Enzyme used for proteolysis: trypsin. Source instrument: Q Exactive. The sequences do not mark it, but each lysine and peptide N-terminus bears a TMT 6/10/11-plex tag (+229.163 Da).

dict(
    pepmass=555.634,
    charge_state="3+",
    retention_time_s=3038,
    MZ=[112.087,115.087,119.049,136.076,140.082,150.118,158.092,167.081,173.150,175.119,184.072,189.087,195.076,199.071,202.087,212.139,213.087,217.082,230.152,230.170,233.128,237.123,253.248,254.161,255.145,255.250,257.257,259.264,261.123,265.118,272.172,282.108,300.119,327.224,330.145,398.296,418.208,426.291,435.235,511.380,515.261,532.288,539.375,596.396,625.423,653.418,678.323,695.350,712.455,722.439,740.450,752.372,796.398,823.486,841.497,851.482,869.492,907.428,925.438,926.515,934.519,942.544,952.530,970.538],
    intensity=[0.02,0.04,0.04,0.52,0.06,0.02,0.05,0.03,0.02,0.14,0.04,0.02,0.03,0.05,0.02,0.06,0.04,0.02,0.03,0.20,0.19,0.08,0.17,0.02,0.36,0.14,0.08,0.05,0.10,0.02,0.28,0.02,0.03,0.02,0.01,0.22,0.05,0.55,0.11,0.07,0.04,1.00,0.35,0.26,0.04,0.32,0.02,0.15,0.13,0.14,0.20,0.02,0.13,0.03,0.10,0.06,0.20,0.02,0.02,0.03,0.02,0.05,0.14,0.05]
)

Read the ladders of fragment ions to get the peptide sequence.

The neutral mass is 1663.880 Da for the 3+ precursor at m/z 555.634.

y ions: C-terminus first, starting mass water plus a proton (19.018):
y1 175.119: +156.101 = R
y2 272.172: +97.053 = P
y3 435.235: +163.063 = Y
y4 532.288: +97.053 = P
y5 695.350: +163.062 = Y
y6 796.398: +101.048 = T
y7 925.438: +129.040 = E
Difference between MH+ and the last y ion: 739.45 = an unresolved gap

The b series goes from the N-terminus, and its starting value is a proton (1.007):
b1 327.224: +326.217 = P with the terminal +229.16
b2 426.291: +99.067 = V
b3 539.375: +113.084 = L/I
b4 596.396: +57.021 = G
b5 653.418: +57.022 = G
b6 740.450: +87.032 = S
b7 869.492: +129.042 = E
b8 970.538: +101.046 = T

It matches PVLGGSETYPYPR, which is 1663.877 Da by calculation. The masses do not tell L from I, so that choice is not read from the ladders.

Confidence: 99%
Peak identities:
175.119  y1 +R
272.172  y2 +P
435.235  y3 +Y
532.288  y4 +P
695.350  y5 +Y
796.398  y6 +T
925.438  y7 +E
327.224  b1 +P
426.291  b2 +V
539.375  b3 +L
596.396  b4 +G
653.418  b5 +G
740.450  b6 +S
869.492  b7 +E
970.538  b8 +T
158.092  y1-NH3
254.161  y2-H2O
255.145  y2-NH3
418.208  y3-NH3
515.261  y4-NH3
678.323  y5-NH3
907.428  y7-H2O
722.439  b6-H2O
851.482  b7-H2O
952.530  b8-H2O
398.296  a2
511.380  a3
625.423  a5
712.455  a6
841.497  a7
942.544  a8
189.087  internal-SE-CO
199.071  internal-SE-H2O
217.082  internal-SE
233.128  internal-YP-CO
237.123  internal-TY-CO
261.123  internal-YP
265.118  internal-TY
112.087  R-NH3 immonium
136.076  Y immonium
230.170  whole tag